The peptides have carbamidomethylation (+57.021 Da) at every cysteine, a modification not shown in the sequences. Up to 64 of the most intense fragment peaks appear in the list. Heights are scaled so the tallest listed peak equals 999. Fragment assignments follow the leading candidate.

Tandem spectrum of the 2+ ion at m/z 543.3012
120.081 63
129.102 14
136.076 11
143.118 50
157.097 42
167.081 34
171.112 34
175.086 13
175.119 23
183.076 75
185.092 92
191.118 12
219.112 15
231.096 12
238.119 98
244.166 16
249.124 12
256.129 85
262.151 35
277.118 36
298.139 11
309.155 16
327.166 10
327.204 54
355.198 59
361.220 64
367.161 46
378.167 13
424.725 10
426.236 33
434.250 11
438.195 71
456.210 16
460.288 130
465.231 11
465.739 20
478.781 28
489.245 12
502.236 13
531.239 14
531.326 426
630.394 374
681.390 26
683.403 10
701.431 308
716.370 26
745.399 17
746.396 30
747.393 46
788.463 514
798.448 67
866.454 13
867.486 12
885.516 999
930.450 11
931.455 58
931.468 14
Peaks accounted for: y9 885.516, y8 788.463, y5 531.326, y6 630.394, y7 701.431, y4 460.288, int APS-H2O 238.119, int PS 185.092, int APS 256.129, b2-H2O 183.076, b5-H2O 438.195, y3 361.220, int PSAV 355.198, int AV-CO 143.118, b4-H2O 367.161, int PS-CO 157.097, y2 262.151, int PS-H2O 167.081, int AV 171.112, int PSAVA 426.236, y10(2+) 478.781, y1 175.119, b5 456.210, b3 298.139, int APSA 327.166
Rank 1: [+42.0106]-SAPSAVAVVSR (almost certain)
Modified residues: acetylation on the N-terminus
Formula: C46H80N14O16
Calculated monoisotopic mass: 1084.5877 Da
Share of listed intensity explained: 84%
Bond coverage: 10 of 10
Protein match: Far upstream element-binding protein 3 isoform X1 (LOC113494229, A0A7E5VJ04)
Species: Trichoplusia ni
Observed mass: 1084.588 Da
Residues whose order the peaks leave open: none

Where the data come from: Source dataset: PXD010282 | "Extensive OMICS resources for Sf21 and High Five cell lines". The study's record names Spodoptera frugiperda and Trichoplusia ni. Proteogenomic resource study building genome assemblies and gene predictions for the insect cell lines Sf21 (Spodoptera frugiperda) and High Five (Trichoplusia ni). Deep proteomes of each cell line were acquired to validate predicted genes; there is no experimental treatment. Experimental condition: strain: High Five; material: cells; extract: tryptic peptides, high pH reversed-phase prefractionated; method: MaxQuant Andromeda peak list, HCD FTMS. Protease: trypsin. Fragment peaks have been charge-reduced to 1+ wherever their charge could be determined.